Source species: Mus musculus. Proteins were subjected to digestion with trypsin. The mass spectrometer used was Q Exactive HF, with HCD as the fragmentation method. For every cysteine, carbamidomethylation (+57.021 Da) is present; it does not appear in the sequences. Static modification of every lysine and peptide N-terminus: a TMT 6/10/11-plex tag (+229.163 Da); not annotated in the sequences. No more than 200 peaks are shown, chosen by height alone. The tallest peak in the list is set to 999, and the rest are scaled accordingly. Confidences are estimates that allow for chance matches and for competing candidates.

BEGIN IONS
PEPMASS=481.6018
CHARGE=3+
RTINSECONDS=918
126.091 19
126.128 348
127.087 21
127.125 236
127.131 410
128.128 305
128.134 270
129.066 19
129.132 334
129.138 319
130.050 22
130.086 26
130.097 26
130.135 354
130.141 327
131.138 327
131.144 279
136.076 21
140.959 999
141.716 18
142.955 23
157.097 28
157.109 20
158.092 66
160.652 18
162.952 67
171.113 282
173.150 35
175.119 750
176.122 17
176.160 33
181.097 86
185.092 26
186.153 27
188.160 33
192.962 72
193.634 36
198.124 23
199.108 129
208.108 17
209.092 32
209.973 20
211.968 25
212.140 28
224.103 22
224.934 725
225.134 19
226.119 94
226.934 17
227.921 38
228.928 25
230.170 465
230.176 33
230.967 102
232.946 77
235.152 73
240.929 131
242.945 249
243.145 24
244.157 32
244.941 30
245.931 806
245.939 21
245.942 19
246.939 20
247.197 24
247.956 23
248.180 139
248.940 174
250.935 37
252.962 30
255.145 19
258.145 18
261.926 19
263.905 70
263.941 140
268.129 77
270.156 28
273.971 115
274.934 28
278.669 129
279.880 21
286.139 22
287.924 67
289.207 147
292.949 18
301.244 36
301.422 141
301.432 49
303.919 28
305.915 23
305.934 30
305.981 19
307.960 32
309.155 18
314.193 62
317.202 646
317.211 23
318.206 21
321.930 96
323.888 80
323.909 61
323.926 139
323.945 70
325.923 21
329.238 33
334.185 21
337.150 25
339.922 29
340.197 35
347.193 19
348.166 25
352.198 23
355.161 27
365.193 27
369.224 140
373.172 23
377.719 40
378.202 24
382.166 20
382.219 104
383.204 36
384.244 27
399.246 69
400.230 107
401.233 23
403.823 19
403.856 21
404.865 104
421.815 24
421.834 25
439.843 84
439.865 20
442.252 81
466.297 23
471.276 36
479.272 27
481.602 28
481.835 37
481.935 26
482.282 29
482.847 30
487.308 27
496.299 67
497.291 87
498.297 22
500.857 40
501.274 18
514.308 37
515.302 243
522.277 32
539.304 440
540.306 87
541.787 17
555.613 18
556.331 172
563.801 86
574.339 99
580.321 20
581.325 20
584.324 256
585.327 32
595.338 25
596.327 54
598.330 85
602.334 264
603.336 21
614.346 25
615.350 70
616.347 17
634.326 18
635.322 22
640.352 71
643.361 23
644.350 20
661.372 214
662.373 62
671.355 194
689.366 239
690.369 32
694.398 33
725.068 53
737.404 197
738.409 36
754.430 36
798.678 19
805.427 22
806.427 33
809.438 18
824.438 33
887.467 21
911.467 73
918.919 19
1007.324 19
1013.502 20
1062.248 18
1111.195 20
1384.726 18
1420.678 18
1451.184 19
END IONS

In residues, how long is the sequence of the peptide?
Residue count: 11.

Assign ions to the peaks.
175.119 = y1+, 556.331 = y4+, 278.669 = y4++, 754.430 = y6+, 377.719 = y6++, 563.801 = y10++, 317.202 = b1+, 515.302 = b3+, 602.334 = b4+, 689.366 = b5+, 887.467 = b7+, 157.109 = y1-H2O+, 158.092 = y1-NH3+, 314.193 = y2-NH3+, 442.252 = y3-NH3+, 539.304 = y4-NH3+, 270.156 = y4-NH3++, 640.352 = y5-NH3+, 737.404 = y6-NH3+, 824.438 = y7-NH3+, 911.467 = y8-NH3+, 497.291 = b3-H2O+, 584.324 = b4-H2O+, 671.355 = b5-H2O+, 289.207 = a1+, 487.308 = a3+, 574.339 = a4+, 661.372 = a5+, 481.602 = prec+++, 268.129 = internal PTS-H2O, 286.139 = internal PTS, 373.172 = internal PTSS, 382.219 = internal PQR, 580.321 = internal PTPQR, 230.170 = intact tag, 126.128 = tag reporter, 127.125 = tag reporter, 127.131 = tag reporter, 128.128 = tag reporter, 128.134 = tag reporter, 129.132 = tag reporter, 129.138 = tag reporter, 130.135 = tag reporter, 130.141 = tag reporter, 131.138 = tag reporter, 131.144 = tag reporter, 176.122 = y1+ isotope, 318.206 = b1+ isotope, 481.935 = prec+++ isotope, 498.297 = b3-H2O+ isotope, 540.306 = y4-NH3+ isotope, 585.327 = b4-H2O+ isotope, 603.336 = b4+ isotope, 662.373 = a5+ isotope, 690.369 = b5+ isotope, 738.409 = y6-NH3+ isotope

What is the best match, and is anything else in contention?
SPTSSPTPQRR - 0.99

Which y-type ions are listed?
y1, y4, y6 and y10.

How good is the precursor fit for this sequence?
The calculated m/z equals 481.6020; accordingly, the error equals -0.3 ppm.

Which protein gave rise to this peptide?
Dynamin-1 (Dnm1, P39053), residues 774 to 784.

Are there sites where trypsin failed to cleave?
1, located after R10.